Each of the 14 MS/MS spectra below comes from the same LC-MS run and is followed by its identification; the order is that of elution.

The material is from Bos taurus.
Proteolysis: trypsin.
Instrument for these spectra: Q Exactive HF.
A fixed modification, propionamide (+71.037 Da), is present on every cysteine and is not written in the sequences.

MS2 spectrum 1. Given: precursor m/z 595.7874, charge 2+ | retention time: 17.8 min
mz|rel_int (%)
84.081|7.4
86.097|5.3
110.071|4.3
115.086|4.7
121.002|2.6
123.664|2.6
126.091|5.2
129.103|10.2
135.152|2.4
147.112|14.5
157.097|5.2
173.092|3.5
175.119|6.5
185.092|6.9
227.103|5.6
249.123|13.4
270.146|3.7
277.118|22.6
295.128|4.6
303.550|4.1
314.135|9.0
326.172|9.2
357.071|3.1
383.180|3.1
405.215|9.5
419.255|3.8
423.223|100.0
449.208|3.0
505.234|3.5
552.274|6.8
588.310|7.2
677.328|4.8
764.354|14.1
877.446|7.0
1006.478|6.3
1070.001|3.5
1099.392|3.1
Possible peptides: {"SPELSSSQAER": "high, 99%"}
Assigned peaks:
m/z 86.097: L/I immonium
m/z 157.097: a2
m/z 175.119: y1
m/z 185.092: b2
m/z 314.135: b3
m/z 552.274: y10++
m/z 677.328: y6
m/z 764.354: y7
m/z 877.446: y8
m/z 1006.478: y9

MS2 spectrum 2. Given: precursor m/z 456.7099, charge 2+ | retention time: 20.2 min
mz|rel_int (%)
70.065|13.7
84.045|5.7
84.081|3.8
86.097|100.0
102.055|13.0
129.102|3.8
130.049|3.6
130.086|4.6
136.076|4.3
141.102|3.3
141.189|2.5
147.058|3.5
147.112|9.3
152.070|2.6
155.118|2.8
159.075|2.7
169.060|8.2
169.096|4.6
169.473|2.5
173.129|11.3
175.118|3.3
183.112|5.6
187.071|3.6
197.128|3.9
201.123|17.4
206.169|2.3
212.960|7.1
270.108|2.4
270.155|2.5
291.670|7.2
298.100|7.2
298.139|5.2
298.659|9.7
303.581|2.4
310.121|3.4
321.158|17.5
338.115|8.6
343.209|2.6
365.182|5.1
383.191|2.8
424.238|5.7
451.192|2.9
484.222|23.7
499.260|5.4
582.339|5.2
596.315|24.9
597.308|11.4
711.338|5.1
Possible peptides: {"EGEIYCK": "high, 99%"}
Assigned peaks:
m/z 84.045: E-H2O immonium
m/z 84.081: K-NH3 immonium
m/z 86.097: L/I immonium
m/z 102.055: a1
m/z 129.102: y1-H2O
m/z 130.086: y1-NH3
m/z 136.076: Y immonium
m/z 147.112: y1
m/z 159.075: a2
m/z 169.060: b2-H2O
m/z 187.071: b2
m/z 298.100: b3-H2O
m/z 310.121: internal-YC-CO
m/z 321.158: y2
m/z 338.115: internal-YC
m/z 484.222: y3
m/z 597.308: y4

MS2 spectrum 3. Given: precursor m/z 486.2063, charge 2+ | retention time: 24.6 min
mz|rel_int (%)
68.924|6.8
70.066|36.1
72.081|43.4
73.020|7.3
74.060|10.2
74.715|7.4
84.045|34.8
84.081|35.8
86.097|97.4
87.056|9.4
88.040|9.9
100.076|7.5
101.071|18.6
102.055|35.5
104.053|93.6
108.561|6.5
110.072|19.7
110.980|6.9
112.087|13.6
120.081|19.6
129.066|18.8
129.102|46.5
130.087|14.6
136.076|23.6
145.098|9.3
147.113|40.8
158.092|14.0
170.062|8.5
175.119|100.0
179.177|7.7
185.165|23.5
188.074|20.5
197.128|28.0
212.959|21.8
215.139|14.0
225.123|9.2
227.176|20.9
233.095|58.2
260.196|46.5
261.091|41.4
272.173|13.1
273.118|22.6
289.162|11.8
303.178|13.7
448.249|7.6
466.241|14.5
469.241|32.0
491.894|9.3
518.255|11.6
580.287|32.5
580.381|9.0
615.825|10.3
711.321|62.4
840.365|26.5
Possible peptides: {"MEMNYQR": "high, 99%"}
Assigned peaks:
m/z 84.045: E-H2O immonium
m/z 87.056: N immonium
m/z 101.071: Q immonium
m/z 102.055: E immonium
m/z 104.053: M immonium
m/z 112.087: R-NH3 immonium
m/z 136.076: Y immonium
m/z 158.092: y1-NH3
m/z 175.119: y1
m/z 233.095: a2
m/z 261.091: b2
m/z 303.178: y2
m/z 466.241: y3
m/z 580.287: y4
m/z 711.321: y5
m/z 840.365: y6

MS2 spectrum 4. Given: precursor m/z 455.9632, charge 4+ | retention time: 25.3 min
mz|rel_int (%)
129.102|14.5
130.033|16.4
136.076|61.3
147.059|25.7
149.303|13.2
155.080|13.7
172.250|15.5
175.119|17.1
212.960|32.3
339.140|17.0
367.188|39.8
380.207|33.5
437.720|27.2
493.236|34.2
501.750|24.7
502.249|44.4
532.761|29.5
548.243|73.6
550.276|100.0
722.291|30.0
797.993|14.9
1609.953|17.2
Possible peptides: {"FREDCPQDREELGR": "fairly high, 90%"}
Assigned peaks:
m/z 175.119: y1
m/z 367.188: y9+++
m/z 380.207: y6++
m/z 437.720: y7++
m/z 493.236: y8-NH3++
m/z 501.750: y8++
m/z 548.243: b4
m/z 550.276: y9++
m/z 722.291: b5

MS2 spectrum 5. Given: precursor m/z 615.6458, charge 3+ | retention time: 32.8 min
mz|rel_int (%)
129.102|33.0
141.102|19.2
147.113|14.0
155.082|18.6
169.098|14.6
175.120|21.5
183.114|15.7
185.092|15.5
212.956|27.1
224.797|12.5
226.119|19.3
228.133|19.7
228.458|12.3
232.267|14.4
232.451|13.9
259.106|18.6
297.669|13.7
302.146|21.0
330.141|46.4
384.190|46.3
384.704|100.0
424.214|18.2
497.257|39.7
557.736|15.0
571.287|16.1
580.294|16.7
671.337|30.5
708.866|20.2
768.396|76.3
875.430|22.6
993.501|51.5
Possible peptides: {"SGNAVPSAPAPGAPPQSPSR": "fairly high, 90%"}
Assigned peaks:
m/z 141.102: internal-AP-CO
m/z 155.082: internal-PG
m/z 169.098: internal-AP
m/z 175.120: y1
m/z 185.092: internal-PS
m/z 226.119: internal-PQ
m/z 259.106: b3
m/z 302.146: a4
m/z 330.141: b4
m/z 384.704: y7++
m/z 497.257: y10++
m/z 671.337: y6
m/z 708.866: y15++
m/z 768.396: y7
m/z 993.501: y10

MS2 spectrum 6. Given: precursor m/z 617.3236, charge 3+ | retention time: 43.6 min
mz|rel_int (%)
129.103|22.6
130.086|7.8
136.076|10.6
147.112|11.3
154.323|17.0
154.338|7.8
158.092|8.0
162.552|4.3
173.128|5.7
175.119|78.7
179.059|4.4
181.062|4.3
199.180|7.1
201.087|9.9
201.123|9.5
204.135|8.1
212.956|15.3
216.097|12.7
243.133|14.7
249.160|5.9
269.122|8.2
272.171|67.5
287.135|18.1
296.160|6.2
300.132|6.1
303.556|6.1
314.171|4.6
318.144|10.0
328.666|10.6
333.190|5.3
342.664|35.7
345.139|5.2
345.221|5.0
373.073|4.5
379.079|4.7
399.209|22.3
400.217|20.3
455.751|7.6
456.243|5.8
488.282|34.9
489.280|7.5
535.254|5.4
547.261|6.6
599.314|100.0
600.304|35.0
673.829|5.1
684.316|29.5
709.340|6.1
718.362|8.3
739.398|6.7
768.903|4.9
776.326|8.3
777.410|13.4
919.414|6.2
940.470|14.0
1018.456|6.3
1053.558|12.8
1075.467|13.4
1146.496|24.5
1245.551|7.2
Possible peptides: {"QRFDHILYTGNTTVGK": "fairly high, 90%"}
Assigned peaks:
m/z 129.103: y1-H2O
m/z 130.086: y1-NH3
m/z 136.076: Y immonium
m/z 147.112: y1
m/z 204.135: y2
m/z 342.664: b5++
m/z 399.209: b6++
m/z 455.751: b7++
m/z 547.261: b4
m/z 684.316: b5
m/z 777.410: y8
m/z 940.470: y9
m/z 1053.558: y10

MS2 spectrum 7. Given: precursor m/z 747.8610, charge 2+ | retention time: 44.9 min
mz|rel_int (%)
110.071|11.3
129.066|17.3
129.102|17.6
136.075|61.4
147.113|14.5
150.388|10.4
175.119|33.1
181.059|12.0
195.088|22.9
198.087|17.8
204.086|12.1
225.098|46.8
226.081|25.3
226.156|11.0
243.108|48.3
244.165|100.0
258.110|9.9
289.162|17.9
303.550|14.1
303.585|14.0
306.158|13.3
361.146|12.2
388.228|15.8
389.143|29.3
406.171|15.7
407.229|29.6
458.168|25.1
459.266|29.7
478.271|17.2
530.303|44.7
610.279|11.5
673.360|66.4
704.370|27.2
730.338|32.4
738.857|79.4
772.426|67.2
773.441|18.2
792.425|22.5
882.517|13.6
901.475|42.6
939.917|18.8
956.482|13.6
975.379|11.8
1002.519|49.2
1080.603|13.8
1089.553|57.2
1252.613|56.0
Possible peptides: {"QNYSTEVEAAINR": "high, 99%"}
Assigned peaks:
m/z 136.075: Y immonium
m/z 175.119: y1
m/z 225.098: b2-H2O
m/z 226.081: b2-NH3
m/z 243.108: b2
m/z 289.162: y2
m/z 389.143: b3-NH3
m/z 406.171: b3
m/z 673.360: y6
m/z 738.857: p-H2O++
m/z 772.426: y7
m/z 901.475: y8
m/z 1002.519: y9
m/z 1089.553: y10
m/z 1252.613: y11

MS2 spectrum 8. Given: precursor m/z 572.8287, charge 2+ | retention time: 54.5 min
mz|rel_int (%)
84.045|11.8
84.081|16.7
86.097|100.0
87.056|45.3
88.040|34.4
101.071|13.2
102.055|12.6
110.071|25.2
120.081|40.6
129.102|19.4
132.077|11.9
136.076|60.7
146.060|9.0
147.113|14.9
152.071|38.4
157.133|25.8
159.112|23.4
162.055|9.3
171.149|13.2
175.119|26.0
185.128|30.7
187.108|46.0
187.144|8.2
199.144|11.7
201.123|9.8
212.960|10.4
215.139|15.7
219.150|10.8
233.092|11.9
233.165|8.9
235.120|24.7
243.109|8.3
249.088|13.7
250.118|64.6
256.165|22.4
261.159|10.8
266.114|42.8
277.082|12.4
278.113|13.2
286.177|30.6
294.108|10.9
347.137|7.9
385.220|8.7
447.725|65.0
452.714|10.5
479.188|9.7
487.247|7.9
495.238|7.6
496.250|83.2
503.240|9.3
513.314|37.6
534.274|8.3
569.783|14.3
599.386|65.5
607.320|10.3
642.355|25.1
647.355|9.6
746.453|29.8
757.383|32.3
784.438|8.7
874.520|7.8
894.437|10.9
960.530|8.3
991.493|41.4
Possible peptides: {"VGNQFPTLIR": "fairly high, 90%"}
Assigned peaks:
m/z 84.045: Q-NH3 immonium
m/z 86.097: L/I immonium
m/z 87.056: N immonium
m/z 101.071: Q immonium
m/z 120.081: F immonium
m/z 129.102: a2
m/z 175.119: y1
m/z 599.386: y5
m/z 746.453: y6
m/z 874.520: y7

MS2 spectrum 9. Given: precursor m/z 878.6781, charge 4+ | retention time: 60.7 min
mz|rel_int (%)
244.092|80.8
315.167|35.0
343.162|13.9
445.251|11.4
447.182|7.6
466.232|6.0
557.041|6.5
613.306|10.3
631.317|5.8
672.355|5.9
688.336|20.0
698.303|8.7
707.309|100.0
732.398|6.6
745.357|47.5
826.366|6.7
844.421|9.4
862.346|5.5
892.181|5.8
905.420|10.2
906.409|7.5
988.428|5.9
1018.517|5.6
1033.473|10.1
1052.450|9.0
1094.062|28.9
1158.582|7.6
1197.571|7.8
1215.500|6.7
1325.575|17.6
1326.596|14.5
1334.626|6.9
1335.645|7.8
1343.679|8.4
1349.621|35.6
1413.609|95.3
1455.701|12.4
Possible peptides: {"KCFSIDNPGYEPEVVAVHPGGETVAVGGADGNVR": "fairly high, 90%"}
Assigned peaks:
m/z 244.092: internal-GGE
m/z 343.162: internal-IDN
m/z 445.251: y4
m/z 613.306: y6-H2O
m/z 631.317: y6
m/z 688.336: y7
m/z 745.357: y8
m/z 844.421: y9
m/z 1033.473: b9
m/z 1094.062: y23++
m/z 1158.582: y24++
m/z 1325.575: b11
m/z 1334.626: b25++
m/z 1455.701: y16

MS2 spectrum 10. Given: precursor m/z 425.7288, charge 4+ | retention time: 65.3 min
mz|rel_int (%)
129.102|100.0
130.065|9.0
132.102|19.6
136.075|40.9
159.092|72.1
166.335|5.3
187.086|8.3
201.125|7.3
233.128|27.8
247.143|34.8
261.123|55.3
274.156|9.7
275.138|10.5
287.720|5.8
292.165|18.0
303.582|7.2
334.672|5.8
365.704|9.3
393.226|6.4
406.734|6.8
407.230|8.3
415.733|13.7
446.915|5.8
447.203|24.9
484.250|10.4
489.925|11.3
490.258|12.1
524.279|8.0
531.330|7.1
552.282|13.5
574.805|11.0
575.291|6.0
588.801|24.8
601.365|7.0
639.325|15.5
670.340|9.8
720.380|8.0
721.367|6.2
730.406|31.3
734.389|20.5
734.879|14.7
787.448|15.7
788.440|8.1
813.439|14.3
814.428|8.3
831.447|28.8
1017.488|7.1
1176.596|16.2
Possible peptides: {"KYPYWPHRPIETL": "fairly high, 90%"}
Assigned peaks:
m/z 132.102: y1
m/z 136.075: Y immonium
m/z 159.092: W immonium
m/z 274.156: b2-H2O
m/z 275.138: b2-NH3
m/z 292.165: b2
m/z 446.915: b10+++
m/z 447.203: internal-PYW
m/z 489.925: b11+++
m/z 490.258: b11+++ isotope
m/z 552.282: b4
m/z 574.805: y9++
m/z 730.406: internal-PHRPIE
m/z 734.389: b11++

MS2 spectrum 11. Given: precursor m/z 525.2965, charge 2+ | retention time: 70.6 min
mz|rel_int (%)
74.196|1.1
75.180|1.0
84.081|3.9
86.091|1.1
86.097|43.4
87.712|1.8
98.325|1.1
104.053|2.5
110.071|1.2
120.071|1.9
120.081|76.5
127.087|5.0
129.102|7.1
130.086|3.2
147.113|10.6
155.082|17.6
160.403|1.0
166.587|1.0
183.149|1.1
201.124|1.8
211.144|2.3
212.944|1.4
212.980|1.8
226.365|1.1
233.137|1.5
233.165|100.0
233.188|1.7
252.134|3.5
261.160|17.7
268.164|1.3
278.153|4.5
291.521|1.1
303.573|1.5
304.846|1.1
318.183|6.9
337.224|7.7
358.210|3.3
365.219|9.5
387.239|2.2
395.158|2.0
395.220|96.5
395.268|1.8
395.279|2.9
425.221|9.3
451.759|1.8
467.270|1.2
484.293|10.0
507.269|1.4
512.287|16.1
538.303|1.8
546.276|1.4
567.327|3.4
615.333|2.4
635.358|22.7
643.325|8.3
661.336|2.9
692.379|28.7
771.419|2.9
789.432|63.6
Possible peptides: {"FLPGPLFMK": "high, 99%"}
Assigned peaks:
m/z 84.081: K-NH3 immonium
m/z 86.097: L/I immonium
m/z 104.053: M immonium
m/z 120.081: F immonium
m/z 127.087: internal-PG-CO
m/z 129.102: y1-H2O
m/z 130.086: y1-NH3
m/z 147.113: y1
m/z 155.082: internal-PG
m/z 183.149: internal-LP-CO
m/z 211.144: internal-LP
m/z 233.165: a2
m/z 252.134: internal-PGP
m/z 261.160: b2
m/z 268.164: internal-LPG
m/z 278.153: y2
m/z 318.183: y5++
m/z 358.210: b3
m/z 365.219: internal-LPGP
m/z 395.220: y7++
m/z 425.221: y3
m/z 451.759: y8++
m/z 484.293: a5
m/z 512.287: b5
m/z 538.303: y4
m/z 635.358: y5
m/z 643.325: internal-PGPLFM
m/z 692.379: y6
m/z 789.432: y7

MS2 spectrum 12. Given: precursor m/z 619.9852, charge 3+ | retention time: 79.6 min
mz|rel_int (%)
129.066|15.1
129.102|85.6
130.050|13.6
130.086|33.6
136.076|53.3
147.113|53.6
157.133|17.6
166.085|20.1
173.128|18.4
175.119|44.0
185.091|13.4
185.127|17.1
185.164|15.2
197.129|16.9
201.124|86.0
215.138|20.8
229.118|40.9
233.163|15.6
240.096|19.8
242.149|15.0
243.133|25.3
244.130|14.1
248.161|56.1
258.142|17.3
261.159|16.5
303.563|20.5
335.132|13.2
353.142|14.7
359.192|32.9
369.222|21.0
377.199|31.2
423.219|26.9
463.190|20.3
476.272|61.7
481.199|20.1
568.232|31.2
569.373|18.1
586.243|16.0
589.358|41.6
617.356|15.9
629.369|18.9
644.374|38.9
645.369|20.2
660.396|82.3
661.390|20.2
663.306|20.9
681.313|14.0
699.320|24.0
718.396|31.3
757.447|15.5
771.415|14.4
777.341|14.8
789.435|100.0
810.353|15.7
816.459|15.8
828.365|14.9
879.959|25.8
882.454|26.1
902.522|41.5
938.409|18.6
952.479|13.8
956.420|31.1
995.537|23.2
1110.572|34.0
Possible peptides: {"EGPSQSLEQLEALVETK": "high, 99%"}
Assigned peaks:
m/z 129.102: y1-H2O
m/z 130.086: y1-NH3
m/z 147.113: y1
m/z 157.133: internal-AL-CO
m/z 173.128: internal-SL-CO
m/z 185.091: internal-PS
m/z 185.127: internal-AL
m/z 201.124: internal-SL
m/z 215.138: internal-LE-CO
m/z 229.118: internal-VE
m/z 242.149: internal-QL
m/z 243.133: internal-LE
m/z 248.161: y2
m/z 353.142: b4-H2O
m/z 359.192: y3-H2O
m/z 377.199: y3
m/z 476.272: y4
m/z 481.199: b5-H2O
m/z 568.232: b6-H2O
m/z 586.243: b6
m/z 589.358: y5
m/z 660.396: y6
m/z 681.313: b7-H2O
m/z 699.320: b7
m/z 771.415: y7-H2O
m/z 789.435: y7
m/z 810.353: b8-H2O
m/z 828.365: b8
m/z 902.522: y8
m/z 938.409: b9-H2O
m/z 956.420: b9

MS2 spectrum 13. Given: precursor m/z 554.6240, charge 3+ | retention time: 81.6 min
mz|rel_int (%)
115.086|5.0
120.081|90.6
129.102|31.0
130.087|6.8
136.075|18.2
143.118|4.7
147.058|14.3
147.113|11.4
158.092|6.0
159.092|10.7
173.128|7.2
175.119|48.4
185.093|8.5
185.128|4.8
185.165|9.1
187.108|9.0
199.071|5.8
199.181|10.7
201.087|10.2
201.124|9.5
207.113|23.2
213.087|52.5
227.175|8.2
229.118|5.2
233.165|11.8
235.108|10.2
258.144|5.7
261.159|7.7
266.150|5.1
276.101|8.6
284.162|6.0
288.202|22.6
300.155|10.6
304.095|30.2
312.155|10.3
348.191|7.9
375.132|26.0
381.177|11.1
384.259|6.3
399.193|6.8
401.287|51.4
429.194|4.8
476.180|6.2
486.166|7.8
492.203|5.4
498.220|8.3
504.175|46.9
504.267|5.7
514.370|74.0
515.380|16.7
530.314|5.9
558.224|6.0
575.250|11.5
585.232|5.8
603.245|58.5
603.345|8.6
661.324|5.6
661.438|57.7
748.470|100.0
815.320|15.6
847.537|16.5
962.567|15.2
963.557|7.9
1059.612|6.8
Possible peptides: {"CEAEVPDVSFLLLR": "high, 99%"}
Assigned peaks:
m/z 120.081: F immonium
m/z 147.058: a1
m/z 158.092: y1-NH3
m/z 175.119: y1
m/z 185.093: internal-PD-CO
m/z 187.108: internal-VS
m/z 199.181: internal-LL-CO
m/z 201.087: internal-EA
m/z 201.124: internal-EV-CO
m/z 207.113: internal-SF-CO
m/z 213.087: internal-PD
m/z 227.175: internal-LL
m/z 229.118: internal-EV
m/z 233.165: internal-FL-CO
m/z 235.108: internal-SF
m/z 261.159: internal-FL
m/z 276.101: a2
m/z 288.202: y2
m/z 300.155: internal-AEV
m/z 304.095: b2
m/z 312.155: internal-VPD
m/z 348.191: internal-SFL
m/z 375.132: b3
m/z 384.259: y3-NH3
m/z 401.287: y3
m/z 476.180: a4
m/z 486.166: b4-H2O
m/z 504.175: b4
m/z 514.370: y4
m/z 530.314: y9++
m/z 575.250: a5
m/z 585.232: b5-H2O
m/z 603.245: b5
m/z 661.438: y5
m/z 748.470: y6
m/z 815.320: b7
m/z 847.537: y7
m/z 962.567: y8
m/z 1059.612: y9

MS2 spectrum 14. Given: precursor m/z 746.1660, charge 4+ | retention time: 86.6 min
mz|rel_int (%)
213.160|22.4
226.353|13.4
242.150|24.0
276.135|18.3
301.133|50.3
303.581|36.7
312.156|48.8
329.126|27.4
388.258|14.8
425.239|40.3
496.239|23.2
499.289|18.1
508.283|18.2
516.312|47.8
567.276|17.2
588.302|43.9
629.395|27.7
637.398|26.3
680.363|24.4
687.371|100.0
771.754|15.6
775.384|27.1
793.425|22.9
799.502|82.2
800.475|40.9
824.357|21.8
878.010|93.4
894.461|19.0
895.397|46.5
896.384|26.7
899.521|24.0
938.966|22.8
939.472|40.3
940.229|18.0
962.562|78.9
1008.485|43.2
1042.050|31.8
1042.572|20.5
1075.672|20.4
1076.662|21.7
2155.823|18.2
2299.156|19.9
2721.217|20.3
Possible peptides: {"IVPVDIYVPGCPPTAEALLYGILQLQK": "fairly high, 90%"}
Assigned peaks:
m/z 213.160: b2
m/z 312.156: internal-PVD
m/z 329.126: internal-PGC
m/z 388.258: y3
m/z 425.239: internal-PVDI
m/z 496.239: internal-PPTAE
m/z 499.289: y4-NH3
m/z 516.312: y4
m/z 567.276: internal-PPTAEA
m/z 588.302: internal-PVDIY
m/z 629.395: y5
m/z 637.398: b6
m/z 687.371: internal-PVDIYV
m/z 799.502: y7
m/z 878.010: y16++
m/z 899.521: b8
m/z 962.562: y8
m/z 1042.050: y19++
m/z 1075.672: y9